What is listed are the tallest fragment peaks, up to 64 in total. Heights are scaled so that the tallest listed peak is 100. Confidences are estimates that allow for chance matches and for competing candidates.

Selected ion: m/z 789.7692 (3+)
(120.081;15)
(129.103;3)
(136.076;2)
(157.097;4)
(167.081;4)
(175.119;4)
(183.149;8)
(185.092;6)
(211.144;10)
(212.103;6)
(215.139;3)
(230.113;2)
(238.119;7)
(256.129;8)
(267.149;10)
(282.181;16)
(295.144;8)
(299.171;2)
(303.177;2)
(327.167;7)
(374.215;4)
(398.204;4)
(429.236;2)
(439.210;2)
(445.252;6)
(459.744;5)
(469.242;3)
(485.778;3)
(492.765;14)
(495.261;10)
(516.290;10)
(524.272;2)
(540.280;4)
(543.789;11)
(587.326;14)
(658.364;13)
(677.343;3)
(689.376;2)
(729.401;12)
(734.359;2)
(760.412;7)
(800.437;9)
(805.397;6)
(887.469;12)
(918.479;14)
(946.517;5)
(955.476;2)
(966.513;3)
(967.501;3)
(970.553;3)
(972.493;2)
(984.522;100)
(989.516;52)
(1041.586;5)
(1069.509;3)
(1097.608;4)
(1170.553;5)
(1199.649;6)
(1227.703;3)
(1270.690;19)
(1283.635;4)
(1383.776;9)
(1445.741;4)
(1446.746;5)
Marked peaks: 175.119 y1+, 303.177 y3+, 374.215 y4+, 445.252 y5+, 516.290 y6+, 587.326 y7+, 658.364 y8+, 729.401 y9+, 800.437 y10+, 887.469 y11+, 984.522 y12+, 492.765 y12++, 1097.608 y13+, 230.113 b2+, 327.167 b3+, 540.280 b5+, 677.343 b6+, 734.359 b7+, 805.397 b8+, 918.479 b9+, 459.744 b9++, 989.516 b10+, 495.261 b10++, 543.789 b11++, 1199.649 b12+, 1270.690 b13+, 1383.776 b14+, 966.513 y12-H2O+, 967.501 y12-NH3+, 212.103 b2-H2O+, 972.493 b10-NH3+, 299.171 a3+, 157.097 internal-PS-CO, 167.081 internal-PS-H2O, 183.149 internal-PL-CO, 185.092 internal-PS, 211.144 internal-PL, 238.119 internal-PSA-H2O, 256.129 internal-PSA, 282.181 internal-LAP, 398.204 internal-PSAAA, 469.242 internal-PSAAAA
Top hit: (+43.01)-SVPNVHGALAPLAIPSAAAAAAAAGR
Reliability: very strong, 99%
Calculated monoisotopic mass: 2366.2819 Da; Matched intensity: 82%; Protein match: Polypyrimidine tract-binding protein 1 (PTBP1, P26599); Protein positions: 326-351; Measured neutral mass: 2366.286 Da; Residues the ladder does not order: S1-V2, N4-V5, A24-G25

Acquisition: Sample species: Homo sapiens. The sample: material: liver tissue; method: LC-MS/MS, Q Exactive HF. Fragmented by HCD.